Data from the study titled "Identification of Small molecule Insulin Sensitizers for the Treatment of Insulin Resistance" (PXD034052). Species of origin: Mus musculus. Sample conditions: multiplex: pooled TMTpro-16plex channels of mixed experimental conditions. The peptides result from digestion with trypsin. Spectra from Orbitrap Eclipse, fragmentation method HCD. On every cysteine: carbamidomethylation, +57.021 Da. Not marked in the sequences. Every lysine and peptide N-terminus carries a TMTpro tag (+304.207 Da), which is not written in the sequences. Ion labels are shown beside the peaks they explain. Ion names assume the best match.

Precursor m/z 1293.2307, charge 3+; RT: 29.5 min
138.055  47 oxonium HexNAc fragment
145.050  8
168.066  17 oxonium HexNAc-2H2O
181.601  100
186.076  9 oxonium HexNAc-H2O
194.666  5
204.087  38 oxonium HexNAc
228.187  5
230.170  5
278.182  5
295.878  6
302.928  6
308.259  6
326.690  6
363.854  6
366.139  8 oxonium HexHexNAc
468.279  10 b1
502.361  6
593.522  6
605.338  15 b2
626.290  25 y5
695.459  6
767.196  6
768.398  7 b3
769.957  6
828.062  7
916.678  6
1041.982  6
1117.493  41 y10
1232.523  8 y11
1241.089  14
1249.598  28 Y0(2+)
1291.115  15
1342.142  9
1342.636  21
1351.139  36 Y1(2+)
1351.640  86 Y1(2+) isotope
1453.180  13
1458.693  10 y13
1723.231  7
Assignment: YHYN(HexNAc2Hex6)GTLLDGTAFDNSYSR as its M+1 isotope
Estimated confidence: fairly high
Elemental formula: C157[13C]7H247N29[15N]2O76 | Theoretical neutral mass: 3875.6591 Da | Backbone bonds with an ion: 7 of 18 | Source protein: Peptidyl-prolyl cis-trans isomerase FKBP10 (Fkbp10, Q61576) | Position in protein: 178-196 | Organism: Mus musculus | Order not shown by the fragments: N4-T6, G10-D14, N15-R19